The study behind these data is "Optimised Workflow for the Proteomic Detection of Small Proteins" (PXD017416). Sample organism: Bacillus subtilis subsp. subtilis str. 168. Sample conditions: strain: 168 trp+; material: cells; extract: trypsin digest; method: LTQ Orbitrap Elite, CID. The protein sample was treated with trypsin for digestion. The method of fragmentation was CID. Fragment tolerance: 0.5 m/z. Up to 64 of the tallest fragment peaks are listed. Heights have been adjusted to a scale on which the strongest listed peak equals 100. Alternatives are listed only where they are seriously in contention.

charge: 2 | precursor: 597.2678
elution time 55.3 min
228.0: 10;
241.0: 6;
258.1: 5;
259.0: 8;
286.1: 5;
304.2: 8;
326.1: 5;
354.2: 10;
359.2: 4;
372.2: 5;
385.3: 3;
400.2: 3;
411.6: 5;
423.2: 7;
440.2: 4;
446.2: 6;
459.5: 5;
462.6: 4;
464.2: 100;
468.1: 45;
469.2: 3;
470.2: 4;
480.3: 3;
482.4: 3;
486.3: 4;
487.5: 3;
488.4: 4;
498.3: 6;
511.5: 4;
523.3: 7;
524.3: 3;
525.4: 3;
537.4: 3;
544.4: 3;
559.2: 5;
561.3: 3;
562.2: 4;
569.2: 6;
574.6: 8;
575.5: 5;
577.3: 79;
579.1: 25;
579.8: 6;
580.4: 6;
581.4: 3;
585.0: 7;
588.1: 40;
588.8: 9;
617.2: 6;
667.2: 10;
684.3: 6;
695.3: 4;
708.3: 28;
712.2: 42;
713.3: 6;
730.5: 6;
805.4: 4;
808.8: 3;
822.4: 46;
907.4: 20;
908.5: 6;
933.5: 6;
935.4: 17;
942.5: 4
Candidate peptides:
#1 EEINMIC[+57.0215]ER (prob. 99%)
PTMs: carbamidomethylation on C7 | Precursor error: -0.5 ppm | Backbone bonds with an ion: 6 of 8 | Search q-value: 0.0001 | Organism: Bacillus subtilis | Measured neutral mass: 1192.521 Da | Residues whose order the peaks leave open: E8-R9
Explained peaks:
  241.0 b2-H2O+
  259.0 b2+
  304.2 y2+
  354.2 b3-H2O+
  372.2 b3+
  446.2 y3-H2O+
  464.2 y3+
  468.1 y7++ or b4-H2O+
  486.3 b4+
  559.2 y4-H2O+
  577.3 y4+
  588.1 precursor-H2O++
  617.2 b5+
  708.3 y5+
  712.2 b6-H2O+
  730.5 b6+
  822.4 y6+
  935.4 y7+